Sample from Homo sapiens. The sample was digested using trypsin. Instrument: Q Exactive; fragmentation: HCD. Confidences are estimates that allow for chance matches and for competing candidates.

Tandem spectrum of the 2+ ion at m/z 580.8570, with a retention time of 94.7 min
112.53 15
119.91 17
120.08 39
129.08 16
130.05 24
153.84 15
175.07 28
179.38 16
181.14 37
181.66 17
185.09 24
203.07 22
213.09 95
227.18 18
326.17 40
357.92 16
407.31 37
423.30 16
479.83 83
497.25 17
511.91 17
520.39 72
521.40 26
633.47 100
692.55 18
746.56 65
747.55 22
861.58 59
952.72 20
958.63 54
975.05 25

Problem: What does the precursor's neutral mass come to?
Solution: The neutral mass is 1159.699 Da, from (m/z − 1.00728) × 2.

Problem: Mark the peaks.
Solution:
175.07  a2
181.14  y1
185.09  SP internal
203.07  b2
213.09  PD internal
227.18  LL internal
326.17  PDL internal
407.31  y3
479.83  y8²⁺
520.39  y4
633.47  y5
746.56  y6
861.58  y7
958.63  y8

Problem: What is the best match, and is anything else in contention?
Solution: DSPDLLLLLR[Label:13C(6)] (confidence 0.99)

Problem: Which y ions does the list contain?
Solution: y1, y3, y4, y5, y6, y7 and y8.

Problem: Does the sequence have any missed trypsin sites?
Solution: There are none.